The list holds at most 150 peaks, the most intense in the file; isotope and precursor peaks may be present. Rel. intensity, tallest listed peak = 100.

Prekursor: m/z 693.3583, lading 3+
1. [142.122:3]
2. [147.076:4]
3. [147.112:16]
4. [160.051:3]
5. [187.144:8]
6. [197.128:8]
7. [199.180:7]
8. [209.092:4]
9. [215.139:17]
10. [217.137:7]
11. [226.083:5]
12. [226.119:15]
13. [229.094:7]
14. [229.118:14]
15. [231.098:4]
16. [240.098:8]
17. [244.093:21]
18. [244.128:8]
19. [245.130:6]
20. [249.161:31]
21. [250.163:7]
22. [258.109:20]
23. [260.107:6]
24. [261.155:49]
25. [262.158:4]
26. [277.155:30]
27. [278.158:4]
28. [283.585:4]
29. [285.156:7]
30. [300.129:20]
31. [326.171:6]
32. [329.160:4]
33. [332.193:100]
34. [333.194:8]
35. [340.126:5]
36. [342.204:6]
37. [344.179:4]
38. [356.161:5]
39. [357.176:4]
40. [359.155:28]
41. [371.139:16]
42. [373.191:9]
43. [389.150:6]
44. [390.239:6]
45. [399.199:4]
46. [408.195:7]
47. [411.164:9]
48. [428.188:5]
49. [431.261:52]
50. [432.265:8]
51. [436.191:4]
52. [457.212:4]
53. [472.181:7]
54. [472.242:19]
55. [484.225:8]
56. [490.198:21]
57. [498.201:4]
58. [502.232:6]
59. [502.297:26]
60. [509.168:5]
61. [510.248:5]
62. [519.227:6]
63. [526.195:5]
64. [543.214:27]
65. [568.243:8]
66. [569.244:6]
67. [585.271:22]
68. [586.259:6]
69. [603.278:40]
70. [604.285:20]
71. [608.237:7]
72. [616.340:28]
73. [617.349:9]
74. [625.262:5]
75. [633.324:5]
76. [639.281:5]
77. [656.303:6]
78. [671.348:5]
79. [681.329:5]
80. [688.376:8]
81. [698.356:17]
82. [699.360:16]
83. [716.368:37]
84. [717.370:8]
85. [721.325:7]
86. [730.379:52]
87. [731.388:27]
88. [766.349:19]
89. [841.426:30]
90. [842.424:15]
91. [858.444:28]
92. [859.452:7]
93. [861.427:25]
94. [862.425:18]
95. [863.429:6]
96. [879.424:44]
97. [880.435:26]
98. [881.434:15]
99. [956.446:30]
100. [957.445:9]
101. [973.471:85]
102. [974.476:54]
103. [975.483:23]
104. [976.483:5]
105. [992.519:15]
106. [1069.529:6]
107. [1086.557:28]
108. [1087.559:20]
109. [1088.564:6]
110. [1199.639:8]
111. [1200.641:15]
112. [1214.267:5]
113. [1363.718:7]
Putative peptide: LTEQMIYLLDQNNAVANK (99%)
Mods: none | Formula: C90H148N24O30S | Monoisotopic mass: 2077.0514 Da | Matched intensity: 84% | Bonds covered: 16 of 17 | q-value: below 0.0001 | Source protein: Chemotaxis protein (B9G79_09725, A0A1Z3N8P6) | Position in protein: 132-149 | Organism: Bdellovibrio bacteriovorus | Precursor neutral mass: 2077.053 Da | Residues whose order the peaks leave open: L1-T2
Ion assignments: 147.112: y(1), 261.155: y(2), 332.193: y(3), 431.261: y(4), 502.297: y(5), 616.340: y(6), 730.379: y(7), 858.444: y(8), 973.471: y(9), 1086.557: y(10), 1199.639: y(11), 215.139: b(2), 344.179: b(3), 472.242: b(4), 603.278: b(5), 716.368: b(6), 879.424: b(7), 992.519: b(8), 244.128: y(2)-17, 841.426: y(8)-17, 956.446: y(9)-17, 1069.529: y(10)-17, 197.128: b(2)-18, 326.171: b(3)-18, 585.271: b(5)-18, 586.259: b(5)-17, 698.356: b(6)-18, 861.427: b(7)-18, 187.144: a(2), 217.137: MI-28 internal, 229.094: NN internal, 229.118: LD internal, 231.098: TE internal, 240.098: EQ-18 internal, 244.093: DQ internal, 245.130: MI internal, 249.161: IY-28 internal, 258.109: EQ internal, 260.107: QM internal, 277.155: IY internal, 285.156: NAV internal, 300.129: NNA internal, 342.204: LLD internal, 357.176: LDQ internal, 359.155: TEQ internal, 371.139: EQM-18 internal, 373.191: QMI internal, 389.150: EQM internal, 390.239: IYL internal, 399.199: NNAV internal, 408.195: MIY internal, 428.188: QNNA internal, 472.181: DQNN internal, 490.198: TEQM internal, 502.232: EQMI internal, 250.163: IY-28 internal iso1, 262.158: y(2) iso1, 278.158: IY internal iso1, 333.194: y(3) iso1, 432.265: y(4) iso1, 604.285: b(5) iso1, 617.349: y(6) iso1, 717.370: b(6) iso1, 731.388: y(7) iso1, 842.424: y(8)-17 iso1, 859.452: y(8) iso1, 862.425: b(7)-18 iso1, 863.429: b(7)-18 iso2, 880.435: b(7) iso1, 881.434: b(7) iso2, 957.445: y(9)-17 iso1, 974.476: y(9) iso1, 975.483: y(9) iso2, 976.483: y(9) iso3, 1087.559: y(10) iso1, 1088.564: y(10) iso2

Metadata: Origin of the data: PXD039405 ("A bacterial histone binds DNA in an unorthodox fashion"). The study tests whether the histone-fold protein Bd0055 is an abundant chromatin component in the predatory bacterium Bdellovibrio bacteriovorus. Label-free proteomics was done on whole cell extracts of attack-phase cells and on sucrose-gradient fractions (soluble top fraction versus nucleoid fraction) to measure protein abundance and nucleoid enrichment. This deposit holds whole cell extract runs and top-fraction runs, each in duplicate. Sample conditions: organism: Bdellovibrio bacteriovorus; material: cells; extract: whole cell extract; method: Q Exactive, HCD, 120 min gradient. Proteolysis was carried out with trypsin. MS/MS fragmentation: HCD.